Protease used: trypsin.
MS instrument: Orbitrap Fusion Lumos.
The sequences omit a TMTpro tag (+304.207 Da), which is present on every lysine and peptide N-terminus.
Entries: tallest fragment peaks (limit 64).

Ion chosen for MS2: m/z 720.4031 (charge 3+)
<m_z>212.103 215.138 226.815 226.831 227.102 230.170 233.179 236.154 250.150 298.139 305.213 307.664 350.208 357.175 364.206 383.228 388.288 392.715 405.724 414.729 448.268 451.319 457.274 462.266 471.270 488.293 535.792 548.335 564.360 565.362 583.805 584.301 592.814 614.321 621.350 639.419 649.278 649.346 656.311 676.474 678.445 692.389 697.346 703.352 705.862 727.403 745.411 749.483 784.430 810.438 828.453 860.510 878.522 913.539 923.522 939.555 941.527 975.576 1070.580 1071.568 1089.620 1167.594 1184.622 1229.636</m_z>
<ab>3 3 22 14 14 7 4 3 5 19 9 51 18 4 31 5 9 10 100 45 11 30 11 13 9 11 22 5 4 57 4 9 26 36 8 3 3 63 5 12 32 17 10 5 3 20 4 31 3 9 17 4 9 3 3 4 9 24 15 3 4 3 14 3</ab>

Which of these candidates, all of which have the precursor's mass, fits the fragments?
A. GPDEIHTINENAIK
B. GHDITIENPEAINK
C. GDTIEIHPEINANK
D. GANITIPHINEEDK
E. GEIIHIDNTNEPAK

Answer: B, GHDITIENPEAINK.

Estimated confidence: near certain
Explained peaks:
- int. NP, 212.103
- int. IT, 215.138
- int. PE, 227.102
- b2²⁺, 250.150
- int. PEA, 298.139
- tag ion, 305.213
- b3²⁺, 307.664
- int. IEN, 357.175
- b4²⁺, 364.206
- b5-H2O²⁺, 405.724
- b5²⁺, 414.729
- y1, 451.319
- b6-H2O²⁺, 462.266
- b6²⁺, 471.270
- y6²⁺, 488.293
- b7²⁺, 535.792
- y2-NH3, 548.335
- y2, 565.362
- b8-H2O²⁺, 583.805
- b8-NH3²⁺, 584.301
- b8²⁺, 592.814
- b3, 614.321
- y3, 678.445
- b10-NH3²⁺, 697.346
- b10²⁺, 705.862
- b4, 727.403
- y4, 749.483
- b5-H2O, 810.438
- b5, 828.453
- y5-H2O, 860.510
- y5, 878.522
- a6, 913.539
- b6-H2O, 923.522
- b6, 941.527
- y6, 975.576
- b7, 1070.580
- y7, 1089.620
- b8-NH3, 1167.594
- b8, 1184.622